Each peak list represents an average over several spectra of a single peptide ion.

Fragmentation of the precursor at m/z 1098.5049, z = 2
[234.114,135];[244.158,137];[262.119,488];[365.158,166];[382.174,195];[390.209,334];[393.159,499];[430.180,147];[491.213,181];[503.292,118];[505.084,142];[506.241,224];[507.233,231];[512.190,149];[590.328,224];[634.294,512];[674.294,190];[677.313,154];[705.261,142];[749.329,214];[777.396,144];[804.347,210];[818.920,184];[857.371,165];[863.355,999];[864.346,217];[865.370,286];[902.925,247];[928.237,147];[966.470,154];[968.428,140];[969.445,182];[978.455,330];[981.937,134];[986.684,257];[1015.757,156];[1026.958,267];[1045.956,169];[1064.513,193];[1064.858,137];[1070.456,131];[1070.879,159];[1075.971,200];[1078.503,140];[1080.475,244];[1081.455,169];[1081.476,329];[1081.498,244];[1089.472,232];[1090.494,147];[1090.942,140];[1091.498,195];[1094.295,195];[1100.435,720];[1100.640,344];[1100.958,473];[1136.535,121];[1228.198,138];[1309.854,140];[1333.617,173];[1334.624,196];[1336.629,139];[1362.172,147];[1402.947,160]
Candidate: NFMIQGGDPTGTGSGGESIWGK
How sure: probable, 90%
Modified residues: none
Molecular formula: C94H142N26O33S
Theoretical neutral mass: 2194.9953 Da
Intensity explained: 38%
Backbone bonds with an ion: 9 of 21
Stretches of unproven order: N1-F2, G6-D8, P9-G11, T12-E17, W20-K22
Ions assigned: y(3) at 390.21, y(4) at 503.29, y(5) at 590.33, y(11) at 1078.50, y(14) at 1333.62, b(2) at 262.12, b(3) at 393.16, b(4) at 506.24, b(5) at 634.29, b(8) at 863.36, b(6)-NH3 at 674.29, b(11)-H2O at 1100.44, a(2) at 234.11, a(3) at 365.16, precursor-H2O++ at 1089.47, b(8) M+1 at 864.35, y(14) M+1 at 1334.62

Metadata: The sample is from Zea mays. Precursor fragmentation: CID.